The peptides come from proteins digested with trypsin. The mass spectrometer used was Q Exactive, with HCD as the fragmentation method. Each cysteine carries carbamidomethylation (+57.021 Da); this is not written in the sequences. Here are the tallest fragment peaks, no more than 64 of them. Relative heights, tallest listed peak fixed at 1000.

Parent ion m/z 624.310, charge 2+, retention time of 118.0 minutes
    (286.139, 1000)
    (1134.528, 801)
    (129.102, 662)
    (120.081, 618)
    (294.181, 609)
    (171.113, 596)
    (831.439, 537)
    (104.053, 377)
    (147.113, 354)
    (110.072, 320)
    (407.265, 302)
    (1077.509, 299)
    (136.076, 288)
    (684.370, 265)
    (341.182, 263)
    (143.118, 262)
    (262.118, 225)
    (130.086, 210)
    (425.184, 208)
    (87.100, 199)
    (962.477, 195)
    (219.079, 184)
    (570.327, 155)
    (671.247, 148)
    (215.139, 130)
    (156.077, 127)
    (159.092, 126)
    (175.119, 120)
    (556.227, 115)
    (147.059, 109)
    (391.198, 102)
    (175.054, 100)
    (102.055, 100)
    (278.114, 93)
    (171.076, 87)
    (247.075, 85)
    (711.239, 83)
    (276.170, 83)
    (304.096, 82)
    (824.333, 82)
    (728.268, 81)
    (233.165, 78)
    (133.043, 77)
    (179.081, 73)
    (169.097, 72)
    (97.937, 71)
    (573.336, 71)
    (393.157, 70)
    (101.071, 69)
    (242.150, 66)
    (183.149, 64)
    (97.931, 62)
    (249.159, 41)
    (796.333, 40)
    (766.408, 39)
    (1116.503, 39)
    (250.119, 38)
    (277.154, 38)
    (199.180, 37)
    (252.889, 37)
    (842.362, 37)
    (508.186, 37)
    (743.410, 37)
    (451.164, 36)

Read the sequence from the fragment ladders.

With m/z 624.310 and charge 2+, the precursor has a neutral mass of 1246.605 Da.

y ladder, starting at 19.018 for water plus a proton, read from the C-terminus:
y1 147.113: +128.095 = K
y2 294.181: +147.068 = F
y3 407.265: +113.084 = L/I
y4 570.327: +163.062 = Y
y5 684.370: +114.043 = N
y6 831.439: +147.069 = F
y7 962.477: +131.038 = M
y8 1077.509: +115.032 = D
y9 1134.528: +57.019 = G
Step from the final y ion to the whole peptide (MH+): 113.08 = L/I

b series | from N-terminus | start H+ (1.007):
b2 171.113: +170.106 = possibly A + V, or G + L/I (order not shown)
b3 286.139: +115.026 = D

The match is the peptide IGDMFNYIFK. Its calculated mass is 1246.606 Da. The steps do not tell L from I, so the letters chosen there are not shown by the ladders.

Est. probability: 0.99
Peak identities:
  104.053 imm(M)
  120.081 imm(F)
  129.102 y(1)-H2O
  130.086 y(1)-NH3
  136.076 imm(Y)
  143.118 a(2)
  147.113 y(1)
  171.113 b(2)
  219.079 internal DM-CO
  247.075 internal DM
  250.119 internal NY-CO
  262.118 internal FN
  276.170 y(2)-H2O
  277.154 y(2)-NH3
  278.114 internal NY
  286.139 b(3)
  294.181 y(2)
  304.096 internal GDM
  391.198 internal NYI
  393.157 internal MFN
  407.265 y(3)
  425.184 internal FNY
  451.164 internal GDMF
  508.186 internal DMFN
  570.327 y(4)
  684.370 y(5)
  824.333 b(7)-NH3
  831.439 y(6)
  962.477 y(7)
  1077.509 y(8)
  1134.528 y(9)